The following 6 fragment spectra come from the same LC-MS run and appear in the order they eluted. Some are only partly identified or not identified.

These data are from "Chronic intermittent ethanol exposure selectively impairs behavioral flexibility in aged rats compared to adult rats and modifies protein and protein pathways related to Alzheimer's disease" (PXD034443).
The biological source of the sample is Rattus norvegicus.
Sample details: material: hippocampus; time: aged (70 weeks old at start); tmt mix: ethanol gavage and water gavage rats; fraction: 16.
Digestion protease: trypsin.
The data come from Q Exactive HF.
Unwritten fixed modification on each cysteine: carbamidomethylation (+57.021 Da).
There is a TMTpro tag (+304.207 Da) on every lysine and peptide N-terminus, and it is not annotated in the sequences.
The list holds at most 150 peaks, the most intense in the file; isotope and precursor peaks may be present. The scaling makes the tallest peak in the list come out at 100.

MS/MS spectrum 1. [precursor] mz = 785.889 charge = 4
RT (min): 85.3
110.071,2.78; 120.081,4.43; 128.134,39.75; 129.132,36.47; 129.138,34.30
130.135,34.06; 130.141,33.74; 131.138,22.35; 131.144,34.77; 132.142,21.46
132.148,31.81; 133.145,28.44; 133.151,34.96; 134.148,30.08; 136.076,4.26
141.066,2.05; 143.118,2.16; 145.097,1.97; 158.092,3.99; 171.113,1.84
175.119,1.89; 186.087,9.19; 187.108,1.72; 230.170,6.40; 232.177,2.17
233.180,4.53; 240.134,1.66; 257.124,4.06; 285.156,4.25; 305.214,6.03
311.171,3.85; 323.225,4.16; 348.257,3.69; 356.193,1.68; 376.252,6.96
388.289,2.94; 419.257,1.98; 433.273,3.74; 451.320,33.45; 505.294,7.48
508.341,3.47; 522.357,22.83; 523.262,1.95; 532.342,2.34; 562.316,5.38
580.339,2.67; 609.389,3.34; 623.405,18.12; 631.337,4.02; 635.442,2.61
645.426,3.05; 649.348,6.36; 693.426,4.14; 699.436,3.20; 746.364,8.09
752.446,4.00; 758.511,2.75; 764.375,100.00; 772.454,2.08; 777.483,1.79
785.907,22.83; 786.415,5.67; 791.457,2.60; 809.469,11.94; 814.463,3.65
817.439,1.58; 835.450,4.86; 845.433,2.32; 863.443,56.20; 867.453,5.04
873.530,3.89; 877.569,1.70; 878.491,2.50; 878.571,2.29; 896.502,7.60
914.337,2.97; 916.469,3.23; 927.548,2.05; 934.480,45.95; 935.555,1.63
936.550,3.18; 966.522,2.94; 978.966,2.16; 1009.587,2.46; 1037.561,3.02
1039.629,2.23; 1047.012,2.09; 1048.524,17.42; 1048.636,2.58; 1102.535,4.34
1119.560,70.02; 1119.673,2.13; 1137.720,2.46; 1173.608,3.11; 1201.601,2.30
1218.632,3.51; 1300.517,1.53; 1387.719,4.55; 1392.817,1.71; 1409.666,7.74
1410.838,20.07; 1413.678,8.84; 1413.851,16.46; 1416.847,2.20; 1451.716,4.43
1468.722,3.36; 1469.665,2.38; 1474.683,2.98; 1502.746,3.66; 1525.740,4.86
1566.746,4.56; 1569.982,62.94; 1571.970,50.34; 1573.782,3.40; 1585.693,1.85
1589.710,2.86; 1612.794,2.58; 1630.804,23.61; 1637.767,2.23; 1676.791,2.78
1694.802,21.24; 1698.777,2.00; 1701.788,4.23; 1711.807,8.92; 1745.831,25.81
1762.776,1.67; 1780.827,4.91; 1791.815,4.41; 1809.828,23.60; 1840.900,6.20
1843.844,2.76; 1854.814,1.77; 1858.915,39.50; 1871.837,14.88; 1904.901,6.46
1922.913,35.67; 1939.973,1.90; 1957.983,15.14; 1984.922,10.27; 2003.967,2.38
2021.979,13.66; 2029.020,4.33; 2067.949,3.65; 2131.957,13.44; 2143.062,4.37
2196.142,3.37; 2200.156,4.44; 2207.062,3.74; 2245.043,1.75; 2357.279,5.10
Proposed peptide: AEGSDVANAVLDGADCIM[Oxidation]LSGETAK, carrying a sodium ion in place of a proton (+21.982 Da) at an undetermined site (90%)
Assigned peaks:
tag reporter: 128.13
tag reporter: 129.13
tag reporter: 129.14
tag reporter: 130.14
tag reporter: 130.14
tag reporter: 131.14
tag reporter: 131.14
tag reporter: 132.14
tag reporter: 132.15
tag reporter: 133.15
tag reporter: 133.15
tag reporter: 134.15
int. VA-CO: 143.12
int. AN-CO: 158.09
int. VA: 171.11
int. AN: 186.09
int. ANA: 257.12
int. VAN: 285.16
intact tag: 305.21
a_1+: 348.26
int. VANA: 356.19
b_1+: 376.25
y_1+: 451.32
b_2+: 505.29
y_2+: 522.36
b_3+: 562.32
y_3+: 623.41
b_4-H2O+: 631.34
b_4+: 649.35
b_5-H2O+: 746.36
y_4+: 752.45
b_5+: 764.38
y_5-H2O+: 791.46
y_5+: 809.47
a_6+: 835.45
b_6-H2O+: 845.43
b_6+: 863.44
y_6-H2O+: 878.49
y_6+: 896.50
b_7-H2O+: 916.47
b_7+: 934.48
y_7+: 1009.59
y_17++: 1047.01
b_8+: 1048.52
b_9-NH3+: 1102.54
b_9+: 1119.56
b_10-NH3+: 1201.60
b_10+: 1218.63
y_11-CH4SO+: 1502.75
y_11+: 1566.75
y_12-CH4SO+: 1573.78
y_13-CH4SO+: 1630.80
y_12+: 1637.77
y_13-H2O+: 1676.79
y_13+: 1694.80
b_15+: 1711.81
y_14-CH4SO+: 1745.83
y_14-H2O+: 1791.82
y_14+: 1809.83
a_16+: 1843.84
b_16-NH3+: 1854.81
y_15-CH4SO+: 1858.92
b_16+: 1871.84
y_15-H2O+: 1904.90
y_15+: 1922.91
y_16-CH4SO+: 1957.98
b_17+: 1984.92
y_16-H2O+: 2003.97
y_16+: 2021.98
y_17-CH4SO+: 2029.02
b_18-CH4SO+: 2067.95
b_18+: 2131.96
y_18-CH4SO+: 2143.06
y_18+: 2207.06
b_19+: 2245.04

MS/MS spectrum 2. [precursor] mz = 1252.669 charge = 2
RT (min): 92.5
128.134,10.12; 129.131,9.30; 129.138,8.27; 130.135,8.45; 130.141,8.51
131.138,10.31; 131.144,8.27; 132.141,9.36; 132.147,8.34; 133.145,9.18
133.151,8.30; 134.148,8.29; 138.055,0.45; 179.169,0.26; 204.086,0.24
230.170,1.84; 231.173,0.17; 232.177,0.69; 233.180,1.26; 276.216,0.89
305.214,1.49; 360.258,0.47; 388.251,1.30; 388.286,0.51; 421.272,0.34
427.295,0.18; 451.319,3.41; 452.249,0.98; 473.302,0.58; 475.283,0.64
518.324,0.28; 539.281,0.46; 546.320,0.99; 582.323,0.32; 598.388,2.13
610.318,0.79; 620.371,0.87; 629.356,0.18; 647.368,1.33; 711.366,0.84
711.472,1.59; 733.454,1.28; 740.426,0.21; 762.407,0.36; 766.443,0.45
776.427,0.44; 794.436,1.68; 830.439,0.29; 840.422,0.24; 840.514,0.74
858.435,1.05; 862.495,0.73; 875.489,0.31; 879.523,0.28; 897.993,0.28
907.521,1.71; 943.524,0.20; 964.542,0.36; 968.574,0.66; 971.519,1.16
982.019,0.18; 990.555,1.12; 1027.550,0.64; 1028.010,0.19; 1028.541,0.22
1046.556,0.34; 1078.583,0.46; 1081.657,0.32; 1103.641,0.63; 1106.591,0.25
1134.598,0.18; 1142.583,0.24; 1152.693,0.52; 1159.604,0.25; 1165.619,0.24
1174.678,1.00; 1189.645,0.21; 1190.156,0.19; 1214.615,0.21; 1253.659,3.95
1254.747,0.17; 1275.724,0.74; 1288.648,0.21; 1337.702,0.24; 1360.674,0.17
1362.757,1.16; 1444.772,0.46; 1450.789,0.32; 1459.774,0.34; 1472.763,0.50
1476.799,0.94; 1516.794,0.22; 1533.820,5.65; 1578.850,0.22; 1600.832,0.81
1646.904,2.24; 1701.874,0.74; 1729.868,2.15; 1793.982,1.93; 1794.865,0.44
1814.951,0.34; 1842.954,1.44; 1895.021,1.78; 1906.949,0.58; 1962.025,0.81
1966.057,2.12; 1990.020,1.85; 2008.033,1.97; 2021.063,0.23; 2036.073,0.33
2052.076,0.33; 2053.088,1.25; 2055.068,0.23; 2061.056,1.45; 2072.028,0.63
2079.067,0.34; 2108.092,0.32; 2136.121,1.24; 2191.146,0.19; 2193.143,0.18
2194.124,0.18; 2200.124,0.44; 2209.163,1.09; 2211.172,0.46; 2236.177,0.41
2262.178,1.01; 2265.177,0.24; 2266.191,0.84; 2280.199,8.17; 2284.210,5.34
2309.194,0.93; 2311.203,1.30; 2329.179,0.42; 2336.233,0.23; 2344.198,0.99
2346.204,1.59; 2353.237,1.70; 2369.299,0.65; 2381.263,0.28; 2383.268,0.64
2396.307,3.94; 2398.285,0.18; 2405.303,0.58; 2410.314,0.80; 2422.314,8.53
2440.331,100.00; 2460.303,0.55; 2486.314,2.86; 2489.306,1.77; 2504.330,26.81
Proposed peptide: M[Oxidation]SATFIGNSTAIQELFK with a sodium ion in place of a proton (+21.982 Da) (unlocalised) (40%)
Assigned peaks:
tag reporter: 128.13
tag reporter: 129.13
tag reporter: 129.14
tag reporter: 130.14
tag reporter: 130.14
tag reporter: 131.14
tag reporter: 131.14
tag reporter: 132.14
tag reporter: 132.15
tag reporter: 133.15
tag reporter: 133.15
tag reporter: 134.15
intact tag: 305.21
y_1+: 451.32
b_1+: 452.25
b_2-CH4SO+: 475.28
b_2+: 539.28
b_3-CH4SO+: 546.32
a_3+: 582.32
y_2+: 598.39
b_3+: 610.32
y_8-H2O++: 629.36
b_4-CH4SO+: 647.37
b_4+: 711.37
y_3+: 711.47
b_5-CH4SO+: 794.44
a_5+: 830.44
b_5-H2O+: 840.42
b_5+: 858.44
y_4+: 862.50
b_6-CH4SO+: 907.52
a_6+: 943.52
b_7-CH4SO+: 964.54
b_6+: 971.52
y_5+: 990.56
b_8-CH4SO+: 1078.58
y_6+: 1103.64
b_8+: 1142.58
b_9-CH4SO+: 1165.62
y_7+: 1174.68
y_8+: 1275.72
b_11-CH4SO+: 1337.70
y_9+: 1362.76
b_12-CH4SO+: 1450.79
y_10-NH3+: 1459.77
y_10+: 1476.80
y_11-NH3+: 1516.79
y_11+: 1533.82
b_13-CH4SO+: 1578.85
y_12+: 1646.90
b_14-CH4SO+: 1729.87
y_13+: 1793.98
b_15-CH4SO+: 1842.95
y_14+: 1895.02
b_15+: 1906.95
y_15+: 1966.06
b_16-CH4SO+: 1990.02
y_16-NH3+: 2036.07
y_16+: 2053.09
parent+: 2504.33

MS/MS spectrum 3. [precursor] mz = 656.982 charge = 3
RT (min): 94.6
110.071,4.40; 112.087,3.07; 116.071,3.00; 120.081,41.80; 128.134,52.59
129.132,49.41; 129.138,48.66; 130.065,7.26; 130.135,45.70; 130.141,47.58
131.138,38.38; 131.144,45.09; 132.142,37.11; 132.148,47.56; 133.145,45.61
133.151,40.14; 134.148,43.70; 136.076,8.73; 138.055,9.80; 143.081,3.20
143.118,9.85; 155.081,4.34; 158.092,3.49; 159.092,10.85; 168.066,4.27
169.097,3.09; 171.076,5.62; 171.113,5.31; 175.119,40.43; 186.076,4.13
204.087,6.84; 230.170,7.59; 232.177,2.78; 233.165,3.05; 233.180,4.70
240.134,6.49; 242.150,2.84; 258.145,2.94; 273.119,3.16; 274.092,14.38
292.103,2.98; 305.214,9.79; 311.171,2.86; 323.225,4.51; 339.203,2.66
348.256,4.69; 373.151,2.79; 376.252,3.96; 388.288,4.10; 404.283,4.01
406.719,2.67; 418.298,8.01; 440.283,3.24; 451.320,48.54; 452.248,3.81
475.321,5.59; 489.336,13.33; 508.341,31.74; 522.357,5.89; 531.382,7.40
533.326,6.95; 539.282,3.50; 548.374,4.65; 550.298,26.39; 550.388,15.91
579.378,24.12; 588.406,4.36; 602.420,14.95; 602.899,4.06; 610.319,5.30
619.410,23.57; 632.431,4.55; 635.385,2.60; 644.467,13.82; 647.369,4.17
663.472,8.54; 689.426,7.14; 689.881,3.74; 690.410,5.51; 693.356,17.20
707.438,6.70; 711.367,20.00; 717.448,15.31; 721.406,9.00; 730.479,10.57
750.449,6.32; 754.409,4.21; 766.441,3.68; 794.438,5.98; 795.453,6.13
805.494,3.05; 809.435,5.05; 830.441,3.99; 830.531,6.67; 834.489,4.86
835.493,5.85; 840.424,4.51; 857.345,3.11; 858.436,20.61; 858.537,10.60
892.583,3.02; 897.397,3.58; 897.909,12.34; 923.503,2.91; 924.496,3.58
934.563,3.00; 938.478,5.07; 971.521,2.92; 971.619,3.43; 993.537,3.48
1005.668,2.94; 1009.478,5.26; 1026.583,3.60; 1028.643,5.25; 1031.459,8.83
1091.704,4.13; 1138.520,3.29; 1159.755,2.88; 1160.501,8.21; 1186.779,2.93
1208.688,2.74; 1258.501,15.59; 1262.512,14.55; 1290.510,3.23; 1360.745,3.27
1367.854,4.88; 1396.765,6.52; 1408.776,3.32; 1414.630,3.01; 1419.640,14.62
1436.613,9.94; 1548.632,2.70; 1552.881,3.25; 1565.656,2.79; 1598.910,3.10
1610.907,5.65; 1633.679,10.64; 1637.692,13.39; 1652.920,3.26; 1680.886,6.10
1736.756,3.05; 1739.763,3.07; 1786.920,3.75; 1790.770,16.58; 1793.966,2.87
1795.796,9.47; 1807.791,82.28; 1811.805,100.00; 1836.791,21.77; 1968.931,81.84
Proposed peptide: VEFEELCADLFDR with a sodium ion in place of a proton (+21.982 Da) (unlocalised) (40%)
Assigned peaks:
imm(R-NH3): 112.09
imm(F): 120.08
tag reporter: 128.13
tag reporter: 129.13
tag reporter: 129.14
tag reporter: 130.14
tag reporter: 130.14
tag reporter: 131.14
tag reporter: 131.14
tag reporter: 132.14
tag reporter: 132.15
tag reporter: 133.15
tag reporter: 133.15
tag reporter: 134.15
y_1-NH3+: 158.09
y_1+: 175.12
y_2-NH3+: 273.12
intact tag: 305.21
b_1+: 404.28
b_2+: 533.33
y_4+: 550.30
b_4+: 809.44
b_5+: 938.48
y_8+: 1031.46
y_9+: 1160.50
b_9+: 1419.64
y_11+: 1436.61
y_12-NH3+: 1548.63
y_12+: 1565.66
parent+: 1968.93

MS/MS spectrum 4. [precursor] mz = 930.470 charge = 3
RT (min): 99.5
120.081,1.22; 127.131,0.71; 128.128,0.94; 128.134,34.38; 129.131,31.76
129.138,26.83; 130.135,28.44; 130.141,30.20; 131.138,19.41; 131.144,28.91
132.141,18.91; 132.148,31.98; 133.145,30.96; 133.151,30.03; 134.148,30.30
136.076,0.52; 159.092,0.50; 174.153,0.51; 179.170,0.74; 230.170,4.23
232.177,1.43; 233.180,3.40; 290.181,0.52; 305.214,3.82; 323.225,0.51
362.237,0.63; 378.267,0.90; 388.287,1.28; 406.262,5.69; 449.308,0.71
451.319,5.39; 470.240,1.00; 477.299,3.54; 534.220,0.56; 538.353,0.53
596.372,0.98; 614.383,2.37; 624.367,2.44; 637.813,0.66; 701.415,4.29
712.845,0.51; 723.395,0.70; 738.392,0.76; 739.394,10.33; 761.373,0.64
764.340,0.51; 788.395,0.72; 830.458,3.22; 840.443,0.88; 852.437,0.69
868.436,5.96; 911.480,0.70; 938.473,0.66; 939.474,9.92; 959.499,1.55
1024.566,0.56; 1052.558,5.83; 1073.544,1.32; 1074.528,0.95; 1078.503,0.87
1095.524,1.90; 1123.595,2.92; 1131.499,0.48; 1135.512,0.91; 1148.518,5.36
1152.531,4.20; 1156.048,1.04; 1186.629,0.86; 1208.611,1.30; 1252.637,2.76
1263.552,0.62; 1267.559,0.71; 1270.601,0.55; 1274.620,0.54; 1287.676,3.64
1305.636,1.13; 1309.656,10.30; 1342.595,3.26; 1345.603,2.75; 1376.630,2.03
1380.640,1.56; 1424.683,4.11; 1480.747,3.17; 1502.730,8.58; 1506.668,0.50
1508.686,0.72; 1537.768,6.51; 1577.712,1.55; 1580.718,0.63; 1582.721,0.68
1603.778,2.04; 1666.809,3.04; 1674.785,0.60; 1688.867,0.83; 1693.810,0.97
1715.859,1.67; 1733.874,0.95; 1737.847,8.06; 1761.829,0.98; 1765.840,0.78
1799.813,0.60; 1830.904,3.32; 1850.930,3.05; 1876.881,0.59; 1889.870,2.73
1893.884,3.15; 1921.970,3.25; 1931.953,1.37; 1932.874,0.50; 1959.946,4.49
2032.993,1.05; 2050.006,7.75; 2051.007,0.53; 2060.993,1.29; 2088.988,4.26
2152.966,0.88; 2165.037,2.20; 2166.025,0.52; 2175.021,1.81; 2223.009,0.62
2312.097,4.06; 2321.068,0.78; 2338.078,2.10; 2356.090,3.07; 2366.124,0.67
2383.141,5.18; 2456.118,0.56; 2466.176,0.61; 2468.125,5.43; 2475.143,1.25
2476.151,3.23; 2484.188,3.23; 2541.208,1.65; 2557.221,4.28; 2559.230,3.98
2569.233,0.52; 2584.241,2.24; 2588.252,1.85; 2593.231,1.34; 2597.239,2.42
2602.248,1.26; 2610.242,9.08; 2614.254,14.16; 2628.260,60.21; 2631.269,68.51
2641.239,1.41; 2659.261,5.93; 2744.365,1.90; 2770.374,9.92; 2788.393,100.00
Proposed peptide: TAFDEAIAELDTLNEESYK and a sodium ion in place of a proton (+21.982 Da), position not fixed by the fragments (90%)
From protein: 14-3-3 protein beta/alpha (Ywhab, P35213)
Assigned peaks:
imm(F): 120.08
tag reporter: 127.13
tag reporter: 128.13
tag reporter: 128.13
tag reporter: 129.13
tag reporter: 129.14
tag reporter: 130.14
tag reporter: 130.14
tag reporter: 131.14
tag reporter: 131.14
tag reporter: 132.14
tag reporter: 132.15
tag reporter: 133.15
tag reporter: 133.15
tag reporter: 134.15
imm(Y): 136.08
intact tag: 305.21
a_1+: 378.27
b_1+: 406.26
a_2+: 449.31
y_1+: 451.32
b_2+: 477.30
a_3+: 596.37
y_2+: 614.38
b_3+: 624.37
y_3+: 701.42
y_9++: 712.85
b_4+: 739.39
y_4+: 830.46
a_5+: 840.44
b_5+: 868.44
a_6+: 911.48
b_6+: 939.47
y_5+: 959.50
a_7+: 1024.57
b_7+: 1052.56
y_6+: 1073.54
b_8+: 1123.60
y_7+: 1186.63
b_9+: 1252.64
y_8+: 1287.68
y_9+: 1424.68
b_11+: 1502.73
y_10+: 1537.77
b_12+: 1603.78
y_11+: 1666.81
y_12+: 1737.85
b_14+: 1830.90
y_13+: 1850.93
y_14+: 1921.97
a_15+: 1931.95
b_15+: 1959.95
y_15-H2O+: 2032.99
a_16+: 2060.99
b_16+: 2088.99
b_18-H2O+: 2321.07
y_18-H2O+: 2366.12

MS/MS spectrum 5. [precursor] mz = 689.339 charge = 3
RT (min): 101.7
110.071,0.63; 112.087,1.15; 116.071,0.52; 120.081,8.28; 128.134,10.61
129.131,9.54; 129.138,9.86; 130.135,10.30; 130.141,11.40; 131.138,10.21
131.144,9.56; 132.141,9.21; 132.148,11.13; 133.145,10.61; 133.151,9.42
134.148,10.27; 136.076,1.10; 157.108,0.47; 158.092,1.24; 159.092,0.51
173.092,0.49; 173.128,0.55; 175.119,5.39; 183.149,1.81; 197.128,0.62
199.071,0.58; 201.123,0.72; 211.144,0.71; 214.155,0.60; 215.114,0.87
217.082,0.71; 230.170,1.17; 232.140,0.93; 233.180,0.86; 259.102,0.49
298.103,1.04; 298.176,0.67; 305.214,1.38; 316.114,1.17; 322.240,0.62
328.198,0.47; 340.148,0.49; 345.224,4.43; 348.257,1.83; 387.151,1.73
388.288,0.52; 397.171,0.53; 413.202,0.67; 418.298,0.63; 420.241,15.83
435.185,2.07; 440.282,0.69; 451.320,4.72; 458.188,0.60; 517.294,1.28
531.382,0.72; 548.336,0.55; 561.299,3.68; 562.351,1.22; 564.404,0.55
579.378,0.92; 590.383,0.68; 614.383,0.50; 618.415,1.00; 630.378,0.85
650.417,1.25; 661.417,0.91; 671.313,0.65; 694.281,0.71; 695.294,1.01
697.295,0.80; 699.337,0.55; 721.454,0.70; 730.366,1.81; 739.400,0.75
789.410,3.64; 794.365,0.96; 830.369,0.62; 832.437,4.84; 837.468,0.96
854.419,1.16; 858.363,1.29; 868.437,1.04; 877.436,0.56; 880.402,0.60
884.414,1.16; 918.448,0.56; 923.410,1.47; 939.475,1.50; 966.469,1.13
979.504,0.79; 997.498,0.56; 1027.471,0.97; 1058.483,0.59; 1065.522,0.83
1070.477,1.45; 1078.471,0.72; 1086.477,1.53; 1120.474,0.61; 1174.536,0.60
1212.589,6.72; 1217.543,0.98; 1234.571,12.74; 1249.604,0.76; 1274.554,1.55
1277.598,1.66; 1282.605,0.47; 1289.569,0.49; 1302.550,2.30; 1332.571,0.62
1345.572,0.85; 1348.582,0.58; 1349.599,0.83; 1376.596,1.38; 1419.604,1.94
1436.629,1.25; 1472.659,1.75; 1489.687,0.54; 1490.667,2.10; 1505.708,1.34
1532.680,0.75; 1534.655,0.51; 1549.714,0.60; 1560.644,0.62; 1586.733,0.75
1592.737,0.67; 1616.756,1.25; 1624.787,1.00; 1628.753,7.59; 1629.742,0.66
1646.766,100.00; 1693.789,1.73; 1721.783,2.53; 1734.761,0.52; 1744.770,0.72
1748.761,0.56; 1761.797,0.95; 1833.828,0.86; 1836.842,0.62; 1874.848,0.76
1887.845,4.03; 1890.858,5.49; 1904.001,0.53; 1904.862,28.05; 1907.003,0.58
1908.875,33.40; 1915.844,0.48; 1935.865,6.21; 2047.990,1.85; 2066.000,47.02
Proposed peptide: DPLSDFFEVESELGR + a sodium ion in place of a proton (+21.982 Da) (site open) (90%)
Assigned peaks:
imm(R-NH3): 112.09
imm(F): 120.08
tag reporter: 128.13
tag reporter: 129.13
tag reporter: 129.14
tag reporter: 130.14
tag reporter: 130.14
tag reporter: 131.14
tag reporter: 131.14
tag reporter: 132.14
tag reporter: 132.15
tag reporter: 133.15
tag reporter: 133.15
tag reporter: 134.15
y_1-H2O+: 157.11
y_1-NH3+: 158.09
int. LS-CO: 173.13
y_1+: 175.12
int. PL-CO: 183.15
int. ES-H2O: 199.07
int. LS: 201.12
int. PL: 211.14
y_2-NH3+: 215.11
int. ES: 217.08
y_2+: 232.14
int. PLS: 298.18
intact tag: 305.21
y_3-NH3+: 328.20
y_3+: 345.22
b_1+: 420.24
int. PLSD[Cation:Na]: 435.19
b_2+: 517.29
y_5+: 561.30
b_3+: 630.38
y_7+: 789.41
b_5+: 854.42
y_8+: 918.45
y_9+: 1065.52
y_10+: 1212.59
a_8+: 1249.60
b_8+: 1277.60
y_11-NH3+: 1332.57
y_11+: 1349.60
y_12-NH3+: 1419.60
y_12+: 1436.63
b_10+: 1505.71
y_13-NH3+: 1532.68
y_13+: 1549.71
b_11+: 1592.74
y_14-H2O+: 1628.75
y_14+: 1646.77
a_12+: 1693.79
b_12+: 1721.78
parent+: 2066.00

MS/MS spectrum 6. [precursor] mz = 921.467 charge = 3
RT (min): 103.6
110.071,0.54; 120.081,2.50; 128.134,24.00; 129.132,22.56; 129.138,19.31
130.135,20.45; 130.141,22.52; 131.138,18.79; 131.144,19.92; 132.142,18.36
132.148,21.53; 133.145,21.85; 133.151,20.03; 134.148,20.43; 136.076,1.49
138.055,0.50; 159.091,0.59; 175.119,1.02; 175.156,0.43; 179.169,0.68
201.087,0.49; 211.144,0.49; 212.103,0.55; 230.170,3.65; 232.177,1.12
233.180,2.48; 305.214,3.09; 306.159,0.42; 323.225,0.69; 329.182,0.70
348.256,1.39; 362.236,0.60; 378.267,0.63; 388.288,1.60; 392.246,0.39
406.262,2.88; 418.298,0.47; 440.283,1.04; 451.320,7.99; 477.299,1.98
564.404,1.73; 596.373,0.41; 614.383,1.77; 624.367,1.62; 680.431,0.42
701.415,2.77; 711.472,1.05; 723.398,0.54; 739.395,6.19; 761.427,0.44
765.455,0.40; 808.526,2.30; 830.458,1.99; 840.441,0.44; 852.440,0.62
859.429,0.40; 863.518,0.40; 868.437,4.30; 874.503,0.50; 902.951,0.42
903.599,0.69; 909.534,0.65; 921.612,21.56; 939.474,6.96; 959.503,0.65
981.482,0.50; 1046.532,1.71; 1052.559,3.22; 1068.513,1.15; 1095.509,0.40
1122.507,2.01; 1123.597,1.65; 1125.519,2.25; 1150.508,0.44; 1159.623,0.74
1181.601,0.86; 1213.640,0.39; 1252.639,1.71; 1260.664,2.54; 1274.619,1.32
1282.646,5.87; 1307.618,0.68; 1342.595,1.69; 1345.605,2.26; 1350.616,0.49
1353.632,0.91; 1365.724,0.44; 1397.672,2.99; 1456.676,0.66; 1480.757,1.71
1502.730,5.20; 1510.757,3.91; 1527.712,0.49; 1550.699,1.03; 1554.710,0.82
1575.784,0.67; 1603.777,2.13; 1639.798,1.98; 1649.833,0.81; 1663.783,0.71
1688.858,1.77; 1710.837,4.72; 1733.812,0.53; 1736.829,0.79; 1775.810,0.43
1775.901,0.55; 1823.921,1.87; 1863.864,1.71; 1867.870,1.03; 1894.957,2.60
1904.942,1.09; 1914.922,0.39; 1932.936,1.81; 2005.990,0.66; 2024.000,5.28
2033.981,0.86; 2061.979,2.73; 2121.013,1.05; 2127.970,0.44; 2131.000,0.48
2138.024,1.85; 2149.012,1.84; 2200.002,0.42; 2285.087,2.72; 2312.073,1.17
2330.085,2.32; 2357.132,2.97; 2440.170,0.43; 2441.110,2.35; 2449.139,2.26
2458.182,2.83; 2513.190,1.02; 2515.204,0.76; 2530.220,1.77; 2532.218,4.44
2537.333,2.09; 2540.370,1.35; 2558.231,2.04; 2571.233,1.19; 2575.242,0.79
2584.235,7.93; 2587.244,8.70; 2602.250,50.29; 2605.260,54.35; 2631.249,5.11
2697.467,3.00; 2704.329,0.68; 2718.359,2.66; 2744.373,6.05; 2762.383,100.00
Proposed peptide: TAFDEAIAELDTLSEESYK plus a sodium ion in place of a proton (+21.982 Da), site not determined (90%)
From protein: 14-3-3 protein zeta/delta (Ywhaz, P63102)
Assigned peaks:
imm(F): 120.08
tag reporter: 128.13
tag reporter: 129.13
tag reporter: 129.14
tag reporter: 130.14
tag reporter: 130.14
tag reporter: 131.14
tag reporter: 131.14
tag reporter: 132.14
tag reporter: 132.15
tag reporter: 133.15
tag reporter: 133.15
tag reporter: 134.15
imm(Y): 136.08
intact tag: 305.21
a_1+: 378.27
b_1+: 406.26
y_1+: 451.32
b_2+: 477.30
a_3+: 596.37
y_2+: 614.38
b_3+: 624.37
y_3+: 701.42
b_4+: 739.40
y_4+: 830.46
a_5+: 840.44
b_5+: 868.44
b_6+: 939.47
y_5+: 959.50
y_6+: 1046.53
b_7+: 1052.56
b_8+: 1123.60
y_7+: 1159.62
b_9+: 1252.64
y_8+: 1260.66
b_10+: 1365.72
y_9+: 1397.67
b_11+: 1502.73
y_10+: 1510.76
a_12+: 1575.78
b_12+: 1603.78
y_11+: 1639.80
y_12+: 1710.84
y_13+: 1823.92
y_14+: 1894.96
a_15+: 1904.94
b_15-H2O+: 1914.92
b_15+: 1932.94
y_15-H2O+: 2005.99
y_15+: 2024.00
a_16+: 2033.98
b_16+: 2061.98
y_16-H2O+: 2121.01
b_17-H2O+: 2131.00
b_17+: 2149.01
b_18+: 2312.07
y_18+: 2357.13
parent+: 2762.38